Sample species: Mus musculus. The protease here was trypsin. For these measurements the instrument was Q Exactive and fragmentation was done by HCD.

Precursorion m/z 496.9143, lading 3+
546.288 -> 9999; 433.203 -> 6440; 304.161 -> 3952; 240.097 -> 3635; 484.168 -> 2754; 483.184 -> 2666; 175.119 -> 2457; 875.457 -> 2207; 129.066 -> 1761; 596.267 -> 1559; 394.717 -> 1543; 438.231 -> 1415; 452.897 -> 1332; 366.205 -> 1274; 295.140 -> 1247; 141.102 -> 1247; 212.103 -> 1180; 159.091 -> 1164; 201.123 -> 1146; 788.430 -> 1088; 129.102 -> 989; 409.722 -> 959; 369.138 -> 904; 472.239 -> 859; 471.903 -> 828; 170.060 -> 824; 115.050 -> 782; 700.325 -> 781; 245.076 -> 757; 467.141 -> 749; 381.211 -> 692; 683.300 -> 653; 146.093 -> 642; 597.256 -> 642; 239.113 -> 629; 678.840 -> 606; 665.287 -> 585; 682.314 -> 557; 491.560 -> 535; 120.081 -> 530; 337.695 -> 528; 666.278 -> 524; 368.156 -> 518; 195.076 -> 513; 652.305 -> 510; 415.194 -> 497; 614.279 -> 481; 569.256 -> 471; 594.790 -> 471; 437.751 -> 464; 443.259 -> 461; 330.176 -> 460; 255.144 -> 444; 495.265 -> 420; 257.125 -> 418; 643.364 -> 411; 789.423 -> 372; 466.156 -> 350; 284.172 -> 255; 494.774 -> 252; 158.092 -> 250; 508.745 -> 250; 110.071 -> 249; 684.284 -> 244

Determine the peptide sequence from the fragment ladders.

A neutral mass of 1487.721 Da follows from the precursor at m/z 496.9143 with charge 3+.

y ions read from the C-terminal end; the starting point is water plus a proton (19.018):
y1 175.119: +156.101 = R
y2 304.161: +129.042 = E
y3 433.203: +129.042 = E
y4 546.288: +113.085 = L/I
y 788.430: +242.142 = maybe E + L/I, or K + N; order not shown
y 875.457: +87.027 = S
What remains between the final y ion and the whole peptide (MH+)? 613.27 = an unread stretch

With a proton (1.007) as the starting point, the b ladder from the N-terminus reads:
b2 257.125: +256.118 = possibly Q + Q
b 614.279: +357.154 = an unread stretch

Reading, N- to C-terminus: [256.118 Da][357.154 Da]S[242.142 Da]LEER (unresolved stretches are given as masses). L = Leu or Ile.

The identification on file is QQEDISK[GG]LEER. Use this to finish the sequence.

- QQ: calculated 256.117, observed 256.118
- EDI: calculated 357.154, observed 357.154
- K[GG]: calculated 242.138, observed 242.142
Calculated mass 1487.722 Da; observed 1487.721 Da.

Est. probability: 99%
Annotated peaks:
- 158.092: y1-NH3
- 175.119: y1
- 201.123: internal-IS
- 239.113: b2-H2O
- 240.097: b2-NH3
- 245.076: internal-ED
- 257.125: b2
- 304.161: y2
- 330.176: internal-SK[GG]
- 368.156: b3-H2O
- 369.138: b3-NH3
- 394.717: y5^2+
- 415.194: y3-H2O
- 433.203: y3
- 438.231: y6^2+
- 443.259: internal-ISK[GG]
- 483.184: b4-H2O
- 484.168: b4-NH3
- 494.774: y7^2+
- 546.288: y4
- 596.267: b5-H2O
- 597.256: b5-NH3
- 614.279: b5
- 683.300: b6-H2O
- 684.284: b6-NH3
- 788.430: y5
- 875.457: y6